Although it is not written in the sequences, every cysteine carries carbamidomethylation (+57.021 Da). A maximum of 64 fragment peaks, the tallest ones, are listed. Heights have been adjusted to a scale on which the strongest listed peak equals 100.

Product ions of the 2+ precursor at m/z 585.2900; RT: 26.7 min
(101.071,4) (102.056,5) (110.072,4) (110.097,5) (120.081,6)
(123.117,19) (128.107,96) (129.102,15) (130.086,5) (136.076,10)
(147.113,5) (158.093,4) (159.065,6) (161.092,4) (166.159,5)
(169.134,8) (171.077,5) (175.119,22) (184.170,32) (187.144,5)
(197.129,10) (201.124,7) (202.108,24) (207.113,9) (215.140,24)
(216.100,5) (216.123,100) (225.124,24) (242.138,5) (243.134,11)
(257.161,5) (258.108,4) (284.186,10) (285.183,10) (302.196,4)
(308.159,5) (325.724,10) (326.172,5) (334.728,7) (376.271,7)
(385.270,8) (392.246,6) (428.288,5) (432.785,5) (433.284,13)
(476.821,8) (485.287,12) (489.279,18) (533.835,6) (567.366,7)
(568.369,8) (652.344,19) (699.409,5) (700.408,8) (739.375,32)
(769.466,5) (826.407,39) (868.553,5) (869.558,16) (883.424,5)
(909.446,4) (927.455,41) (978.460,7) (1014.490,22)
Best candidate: (+42.01)-LSTSSYSQVR
Probability correct: 90%
Modifications: acetylation on the N-terminus; Precursor error: -6.0 ppm; Explained intensity: 45%; Protein: Proteasome activator complex subunit 4 (PSME4, Q14997); Position in protein: 974-983; Neutral mass: 1168.565 Da; Order taken from the database: S7-V9
Peaks accounted for: y1 (175.119), y4 (489.279), y5 (652.344), y6 (739.375), y7 (826.407), y8 (927.455), y9 (1014.490), b2 (243.134), y1-NH3 (158.093), y2-NH3 (257.161), y8-H2O (909.446), b2-H2O (225.124), b3-H2O (326.172), a1 (128.107), a2 (215.140), SQ internal (216.100), immonium Q (101.071), immonium Y (136.076)

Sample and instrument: Biological source: Homo sapiens. Sample conditions: material: ejaculated spermatozoa. Proteolysis: trypsin. The technique used to fragment the peptides was HCD.